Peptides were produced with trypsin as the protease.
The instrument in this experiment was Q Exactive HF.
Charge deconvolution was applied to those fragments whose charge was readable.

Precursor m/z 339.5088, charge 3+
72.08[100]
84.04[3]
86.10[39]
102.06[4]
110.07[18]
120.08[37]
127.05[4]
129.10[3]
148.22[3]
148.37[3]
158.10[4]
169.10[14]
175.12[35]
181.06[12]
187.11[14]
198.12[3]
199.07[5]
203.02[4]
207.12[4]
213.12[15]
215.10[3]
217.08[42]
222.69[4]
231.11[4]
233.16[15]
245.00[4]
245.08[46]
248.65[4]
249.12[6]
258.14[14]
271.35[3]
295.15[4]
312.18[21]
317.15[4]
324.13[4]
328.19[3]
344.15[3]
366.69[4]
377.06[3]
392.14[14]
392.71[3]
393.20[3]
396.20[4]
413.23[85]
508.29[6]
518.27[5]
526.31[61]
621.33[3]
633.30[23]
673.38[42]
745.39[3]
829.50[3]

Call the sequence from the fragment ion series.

Since the precursor at m/z 339.5088 has charge 3+, its neutral mass is 1015.505 Da.

y-ion ladder, read starting at the C-terminus, from H2O plus a proton (19.018):
y1 175.12: +156.10 = R
y2 312.18: +137.06 = H
y3 413.23: +101.05 = T
y4 526.31: +113.08 = L/I
y5 673.38: +147.07 = F
From the last y ion to the whole peptide (MH+): 343.13 = an unread stretch

Take a proton (1.007) as the start and read the b series from the N-terminus:
b2 215.10: +214.09 = a gap consistent with D + V
b3 344.15: +129.05 = E

So far the sequence reads (214.09 Da)EFLTHR, with masses in place of the unread parts. Read L as L or I.

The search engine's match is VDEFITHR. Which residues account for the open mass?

- VD: calculated 214.095, observed 214.09
Calculated mass 1015.509 Da; observed 1015.505 Da.

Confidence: 99%
Fragment assignments: 72.08 = immonium V; 84.04 = immonium E-H2O; 86.10 = immonium L/I; 102.06 = immonium E; 110.07 = immonium H; 120.08 = immonium F; 175.12 = y(1); 187.11 = a(2); 207.12 = y(3)++; 215.10 = b(2); 217.08 = internal DE-CO; 245.08 = internal DE; 295.15 = y(2)-NH3; 312.18 = y(2); 328.19 = y(5)-H2O++; 344.15 = b(3); 392.71 = y(6)-H2O++; 393.20 = y(6)-NH3++; 396.20 = y(3)-NH3; 413.23 = y(3); 508.29 = y(4)-H2O; 526.31 = y(4); 673.38 = y(5)